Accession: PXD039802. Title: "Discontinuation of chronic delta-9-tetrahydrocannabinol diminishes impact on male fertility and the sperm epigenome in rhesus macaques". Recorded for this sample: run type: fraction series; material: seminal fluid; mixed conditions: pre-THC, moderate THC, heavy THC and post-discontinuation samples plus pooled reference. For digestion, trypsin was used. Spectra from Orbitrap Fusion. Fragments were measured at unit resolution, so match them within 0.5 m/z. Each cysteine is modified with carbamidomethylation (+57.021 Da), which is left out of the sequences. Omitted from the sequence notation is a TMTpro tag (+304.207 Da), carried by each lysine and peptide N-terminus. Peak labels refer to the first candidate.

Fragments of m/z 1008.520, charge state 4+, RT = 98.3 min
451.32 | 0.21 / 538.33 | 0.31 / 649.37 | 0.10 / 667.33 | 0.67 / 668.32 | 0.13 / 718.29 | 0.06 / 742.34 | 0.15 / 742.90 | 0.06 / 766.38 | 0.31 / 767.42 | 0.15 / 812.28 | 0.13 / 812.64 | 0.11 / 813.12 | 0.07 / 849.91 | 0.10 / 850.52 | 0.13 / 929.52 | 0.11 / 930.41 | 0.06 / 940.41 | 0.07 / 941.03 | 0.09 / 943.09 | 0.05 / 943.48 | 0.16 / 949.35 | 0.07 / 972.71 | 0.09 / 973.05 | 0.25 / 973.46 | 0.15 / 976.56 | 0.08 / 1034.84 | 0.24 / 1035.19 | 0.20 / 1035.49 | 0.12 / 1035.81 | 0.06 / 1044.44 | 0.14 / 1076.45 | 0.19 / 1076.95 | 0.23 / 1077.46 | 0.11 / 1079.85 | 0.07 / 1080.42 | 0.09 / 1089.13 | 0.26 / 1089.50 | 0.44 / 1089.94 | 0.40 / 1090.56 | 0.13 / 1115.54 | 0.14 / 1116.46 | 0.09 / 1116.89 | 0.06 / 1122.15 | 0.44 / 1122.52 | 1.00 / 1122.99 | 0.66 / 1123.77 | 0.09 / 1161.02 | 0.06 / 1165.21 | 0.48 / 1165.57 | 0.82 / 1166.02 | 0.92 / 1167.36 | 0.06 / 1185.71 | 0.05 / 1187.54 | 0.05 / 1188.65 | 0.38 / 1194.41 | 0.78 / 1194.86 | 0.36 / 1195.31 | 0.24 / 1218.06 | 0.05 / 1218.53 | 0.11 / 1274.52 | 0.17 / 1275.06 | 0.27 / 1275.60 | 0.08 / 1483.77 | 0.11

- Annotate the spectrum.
  y1 +K = 451.32 | y2 +S = 538.33 | y3 +E = 667.33 | y4 +V = 766.38 | y5 +Y = 929.52 | y6 +D = 1044.44 | y7 +A = 1115.54 | y11 = 1483.77 | y11++ = 742.34 | y15++ = 940.41 | b13++ = 1076.95 | b15++ +PA = 1161.02 | b16++ +D = 1218.53 | b16+++ = 812.64 | b17++ +L = 1275.06 | b20+++ +PSL = 949.35 | b21+++ +A = 973.05 | b23+++ +AD = 1035.19 | b24+++ +Y = 1089.50 | b25+++ +V = 1122.52 | b26+++ +E = 1165.57 | b27+++ +S = 1194.41 | y3-H2O = 649.37 | y3 13C = 668.32 | y5 13C = 930.41 | y7 13C = 1116.46

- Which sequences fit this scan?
    KSHCLAEVENDEMPADLPSLAADYVESK - 0.99

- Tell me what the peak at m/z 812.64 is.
  The signal at m/z 812.64 corresponds to b16+++, namely the first 16 residues (KSHCLAEVENDEMPAD), charge 3+.

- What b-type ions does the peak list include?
  b13, b15, b16, b17, b20, b21, b23, b24, b25, b26 and b27.